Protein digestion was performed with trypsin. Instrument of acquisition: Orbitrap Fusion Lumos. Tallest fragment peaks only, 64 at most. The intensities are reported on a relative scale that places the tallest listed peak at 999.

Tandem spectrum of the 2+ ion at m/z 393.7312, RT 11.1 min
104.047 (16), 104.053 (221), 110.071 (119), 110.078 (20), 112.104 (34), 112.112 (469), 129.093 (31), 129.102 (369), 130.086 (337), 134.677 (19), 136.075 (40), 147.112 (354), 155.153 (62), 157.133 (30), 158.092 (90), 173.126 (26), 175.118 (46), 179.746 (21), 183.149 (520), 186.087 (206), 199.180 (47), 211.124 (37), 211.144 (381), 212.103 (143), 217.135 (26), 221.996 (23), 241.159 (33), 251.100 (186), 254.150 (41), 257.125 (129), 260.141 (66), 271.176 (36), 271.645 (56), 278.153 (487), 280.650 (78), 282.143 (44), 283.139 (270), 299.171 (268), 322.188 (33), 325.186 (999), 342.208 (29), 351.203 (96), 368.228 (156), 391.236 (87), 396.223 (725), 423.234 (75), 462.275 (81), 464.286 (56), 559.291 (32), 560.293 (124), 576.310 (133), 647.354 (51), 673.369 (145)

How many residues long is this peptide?
The peptide has 8 residues.

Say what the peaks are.
104.053: imm(M)
129.102: y1-H2O
130.086: y1-NH3
147.112: y1
254.150: int(GPV)
260.141: y2-H2O
278.153: y2
325.186: b4
368.228: a5
391.236: y3
396.223: b5
462.275: y4

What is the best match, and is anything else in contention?
1. AGPVAIMK 0.90

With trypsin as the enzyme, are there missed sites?
No.

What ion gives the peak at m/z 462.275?
The ion at m/z 462.275 is y4, corresponding to the last 4 residues (AIMK), charge 1+.

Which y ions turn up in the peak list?
y1, y2, y3 and y4.